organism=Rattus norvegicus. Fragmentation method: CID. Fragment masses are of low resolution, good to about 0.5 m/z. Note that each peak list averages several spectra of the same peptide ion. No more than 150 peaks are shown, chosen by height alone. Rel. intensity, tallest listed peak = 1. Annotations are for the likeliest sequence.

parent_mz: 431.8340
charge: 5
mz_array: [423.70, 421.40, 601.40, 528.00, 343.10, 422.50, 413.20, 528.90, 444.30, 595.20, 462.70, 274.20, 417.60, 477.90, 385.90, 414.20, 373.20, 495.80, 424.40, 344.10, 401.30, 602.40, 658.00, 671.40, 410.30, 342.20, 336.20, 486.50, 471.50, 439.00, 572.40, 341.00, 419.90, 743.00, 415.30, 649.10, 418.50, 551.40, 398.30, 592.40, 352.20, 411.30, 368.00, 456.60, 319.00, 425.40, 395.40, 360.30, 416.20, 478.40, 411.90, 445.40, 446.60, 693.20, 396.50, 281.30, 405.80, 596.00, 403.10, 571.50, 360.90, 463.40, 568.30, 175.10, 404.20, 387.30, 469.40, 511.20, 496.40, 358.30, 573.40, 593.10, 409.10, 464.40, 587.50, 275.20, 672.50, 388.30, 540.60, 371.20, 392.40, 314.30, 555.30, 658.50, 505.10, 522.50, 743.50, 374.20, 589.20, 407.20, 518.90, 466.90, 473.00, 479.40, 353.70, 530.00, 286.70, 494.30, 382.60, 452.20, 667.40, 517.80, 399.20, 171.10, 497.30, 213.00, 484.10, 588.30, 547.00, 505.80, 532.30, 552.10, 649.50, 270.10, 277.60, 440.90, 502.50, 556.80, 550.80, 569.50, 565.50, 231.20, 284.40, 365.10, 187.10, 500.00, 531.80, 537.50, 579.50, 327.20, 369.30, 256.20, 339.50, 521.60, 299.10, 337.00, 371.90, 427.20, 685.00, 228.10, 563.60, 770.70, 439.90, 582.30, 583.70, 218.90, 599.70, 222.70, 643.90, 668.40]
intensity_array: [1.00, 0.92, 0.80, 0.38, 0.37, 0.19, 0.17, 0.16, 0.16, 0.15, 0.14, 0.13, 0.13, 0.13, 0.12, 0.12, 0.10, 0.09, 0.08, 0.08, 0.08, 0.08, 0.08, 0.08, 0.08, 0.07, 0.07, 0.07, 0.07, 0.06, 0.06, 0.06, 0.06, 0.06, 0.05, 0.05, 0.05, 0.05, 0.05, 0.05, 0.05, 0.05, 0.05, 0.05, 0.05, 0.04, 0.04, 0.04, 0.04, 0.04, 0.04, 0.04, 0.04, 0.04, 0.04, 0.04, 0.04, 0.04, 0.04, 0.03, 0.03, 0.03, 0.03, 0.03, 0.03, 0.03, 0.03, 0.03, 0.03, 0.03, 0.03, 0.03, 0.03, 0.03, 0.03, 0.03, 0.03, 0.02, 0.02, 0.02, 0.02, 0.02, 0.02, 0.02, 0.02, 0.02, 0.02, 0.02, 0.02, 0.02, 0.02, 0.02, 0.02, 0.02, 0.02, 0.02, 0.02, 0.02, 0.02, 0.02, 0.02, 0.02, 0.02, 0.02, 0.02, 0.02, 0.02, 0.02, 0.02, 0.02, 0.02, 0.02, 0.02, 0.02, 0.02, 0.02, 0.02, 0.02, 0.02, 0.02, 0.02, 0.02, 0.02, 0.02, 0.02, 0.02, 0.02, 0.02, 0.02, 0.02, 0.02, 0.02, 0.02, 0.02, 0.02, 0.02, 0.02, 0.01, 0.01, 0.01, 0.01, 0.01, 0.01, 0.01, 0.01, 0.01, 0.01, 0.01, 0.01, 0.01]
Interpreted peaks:
y1 +R	175.10
y2 +V	274.20
y3 +V	373.20
y4 +A	444.30
y5 +Q	572.40
y6 +V	671.40
y7++ +V	385.90
y8++ +A	421.40
y9++ +I	477.90
b9++	528.00
b10++ +F	601.40
b10+++	401.30
b12+++ +IA	462.70
b13+++ +V	495.80
b16+++ +VQA	595.20
y3 isotope	374.20
y4 isotope	445.40
y5 isotope	573.40
y6 isotope	672.50
What it could be:
1. HHHTEVTPDFIAVVQAVVR, 0.99
Chemical formula: C97H151N29O27; Calculated monoisotopic mass: 2154.1334 Da; Matched intensity: 37%; From protein: Glutathione hydrolase 1 proenzyme (Ggt1, P07314); Protein positions: 530-548; Order not fixed by the main ion series: H1-D9